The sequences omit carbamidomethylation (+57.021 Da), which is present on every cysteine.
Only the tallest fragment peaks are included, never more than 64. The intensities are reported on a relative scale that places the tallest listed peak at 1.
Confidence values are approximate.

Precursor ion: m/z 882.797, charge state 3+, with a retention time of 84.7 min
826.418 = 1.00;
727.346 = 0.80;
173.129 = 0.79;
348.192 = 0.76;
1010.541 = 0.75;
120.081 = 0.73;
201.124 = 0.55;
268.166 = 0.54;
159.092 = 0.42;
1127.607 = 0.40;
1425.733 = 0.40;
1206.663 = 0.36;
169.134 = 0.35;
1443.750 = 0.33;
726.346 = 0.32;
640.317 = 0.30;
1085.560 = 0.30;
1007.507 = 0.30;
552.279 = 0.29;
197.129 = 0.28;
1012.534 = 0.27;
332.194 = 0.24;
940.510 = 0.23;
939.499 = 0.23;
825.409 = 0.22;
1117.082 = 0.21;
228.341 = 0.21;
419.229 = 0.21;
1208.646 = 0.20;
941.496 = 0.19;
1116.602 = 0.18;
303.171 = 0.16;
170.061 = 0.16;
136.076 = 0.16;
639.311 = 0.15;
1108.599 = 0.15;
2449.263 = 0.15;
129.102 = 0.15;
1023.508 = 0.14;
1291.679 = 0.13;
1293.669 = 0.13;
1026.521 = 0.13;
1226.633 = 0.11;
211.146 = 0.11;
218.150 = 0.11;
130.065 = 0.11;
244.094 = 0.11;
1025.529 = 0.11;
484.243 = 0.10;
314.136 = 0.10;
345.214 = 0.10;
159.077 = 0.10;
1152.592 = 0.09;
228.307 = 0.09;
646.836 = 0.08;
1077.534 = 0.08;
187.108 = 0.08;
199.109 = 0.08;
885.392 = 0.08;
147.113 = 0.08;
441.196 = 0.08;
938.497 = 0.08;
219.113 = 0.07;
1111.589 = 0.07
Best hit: SLFAPIITHDSTGTPVAIVSSGYNAK
Match confidence: probable
Modified residues: none | Matched intensity: 34% | Backbone bonds with an ion: 12 of 25 | Taxon: Kingella kingae
Ion assignments:
imm. F	120.081
y1-H2O+	129.102
imm. Y	136.076
y1+	147.113
a2+	173.129
b2+	201.124
y2+	218.150
int(PVA)	268.166
y3+	332.194
b3+	348.192
b4+	419.229
y5+	552.279
y6+	639.311
y7+	726.346
y8+	825.409
y9+	938.497
y11+	1108.599

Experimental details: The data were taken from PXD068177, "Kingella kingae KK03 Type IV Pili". Taxon: Kingella kingae PYKK081. Recorded for this sample: strain: KK03; genotype: wild type; material: purified type IV pili; medium: chocolate agar. The protein sample was treated with trypsin for digestion. The spectra were recorded on Orbitrap Exploris 480.